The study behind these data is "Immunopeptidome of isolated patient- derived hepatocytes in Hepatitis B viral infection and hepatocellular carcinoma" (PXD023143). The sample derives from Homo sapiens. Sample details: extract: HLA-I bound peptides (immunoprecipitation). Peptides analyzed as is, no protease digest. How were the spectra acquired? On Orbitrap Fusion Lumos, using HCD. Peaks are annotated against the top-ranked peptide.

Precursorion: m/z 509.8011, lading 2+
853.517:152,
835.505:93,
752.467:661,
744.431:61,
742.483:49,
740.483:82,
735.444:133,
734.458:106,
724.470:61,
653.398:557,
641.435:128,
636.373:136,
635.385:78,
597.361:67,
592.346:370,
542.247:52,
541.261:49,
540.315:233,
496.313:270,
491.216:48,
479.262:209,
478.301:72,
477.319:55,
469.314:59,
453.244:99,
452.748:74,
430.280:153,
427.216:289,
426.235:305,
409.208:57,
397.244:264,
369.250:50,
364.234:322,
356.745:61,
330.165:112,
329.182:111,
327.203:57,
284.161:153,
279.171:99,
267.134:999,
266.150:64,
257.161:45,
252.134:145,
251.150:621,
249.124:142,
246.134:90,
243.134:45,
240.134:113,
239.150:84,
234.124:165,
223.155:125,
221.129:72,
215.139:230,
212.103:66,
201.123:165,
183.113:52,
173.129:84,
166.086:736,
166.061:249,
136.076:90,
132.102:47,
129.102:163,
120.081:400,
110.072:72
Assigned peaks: [(267.134, "y2"), (166.086, "y1"), (752.467, "b7"), (653.398, "b6"), (120.081, "Imm-F"), (496.313, "internal PSVLV"), (397.244, "internal PSVL"), (540.315, "b5"), (201.123, "internal VT"), (284.161, "internal PSV"), (853.517, "b8"), (249.124, "y2-H2O"), (636.373, "b6-NH3"), (735.444, "b7-NH3"), (240.134, "b2-NH3"), (734.458, "b7-H2O"), (835.505, "b8-H2O"), (173.129, "internal VT-CO"), (239.150, "b2-H2O"), (635.385, "b6-H2O"), (221.129, "b4²⁺"), (597.361, "internal PSVLVT"), (266.150, "internal PSV-H2O"), (724.470, "a7"), (744.431, "y7-H2O"), (327.203, "b6²⁺"), (183.113, "internal VT-H2O"), (257.161, "b2")]
Ranking:
1. KQPSVLVTF (near certain)
Modified residues: none | Elemental formula: C48H79N11O13 | Share of listed intensity explained: 55% | Source protein: Ankyrin repeat domain-containing protein 17 (ANKRD17, O75179) | Protein positions: 1651-1659